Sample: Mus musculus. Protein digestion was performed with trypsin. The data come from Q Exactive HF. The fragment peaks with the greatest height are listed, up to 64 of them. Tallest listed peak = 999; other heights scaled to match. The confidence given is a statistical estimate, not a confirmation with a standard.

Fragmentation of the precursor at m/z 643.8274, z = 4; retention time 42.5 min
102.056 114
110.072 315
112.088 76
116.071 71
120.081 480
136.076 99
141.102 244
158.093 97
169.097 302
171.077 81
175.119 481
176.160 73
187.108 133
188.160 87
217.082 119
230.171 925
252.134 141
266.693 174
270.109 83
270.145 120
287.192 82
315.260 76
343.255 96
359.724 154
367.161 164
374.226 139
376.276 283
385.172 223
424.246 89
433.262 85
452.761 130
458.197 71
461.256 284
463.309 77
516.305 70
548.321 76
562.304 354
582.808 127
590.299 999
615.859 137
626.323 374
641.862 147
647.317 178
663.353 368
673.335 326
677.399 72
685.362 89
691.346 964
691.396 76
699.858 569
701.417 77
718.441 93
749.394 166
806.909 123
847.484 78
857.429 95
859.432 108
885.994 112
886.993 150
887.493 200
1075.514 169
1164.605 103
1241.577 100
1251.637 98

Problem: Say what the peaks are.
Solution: E immonium 102.056 | R-NH3 immonium 112.088 | F immonium 120.081 | internal-PA-CO 141.102 | y1-NH3+ 158.093 | internal-PA 169.097 | y1+ 175.119 | internal-SE 217.082 | intact tag 230.171 | internal-TPA-H2O 252.134 | y2++ 266.693 | internal-TPA 270.145 | b1+ 287.192 | y4++ 359.724 | b2+ 374.226 | internal-PATD 385.172 | y5++ 424.246 | a3+ 433.262 | b3+ 461.256 | a4+ 562.304 | y8++ 582.808 | b4+ 590.299 | y9++ 626.323 | a5+ 663.353 | b5-H2O+ 673.335 | b5+ 691.346 | y10++ 699.858 | y4-NH3+ 701.417 | y4+ 718.441 | y11++ 749.394 | y12++ 806.909 | y5+ 847.484 | y13++ 857.429 | b7+ 859.432 | b9+ 1075.514 | y8+ 1164.605 | y9+ 1251.637

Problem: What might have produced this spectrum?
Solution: (+229.16)-GSSETPATDVFSSTEEGEK(+229.16)R (99%)

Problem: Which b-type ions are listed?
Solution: b1, b2, b3, b4, b5, b7 and b9.

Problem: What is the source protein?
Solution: 26S proteasome non-ATPase regulatory subunit 12 (Psmd12, Q9D8W5), residues 331 to 350.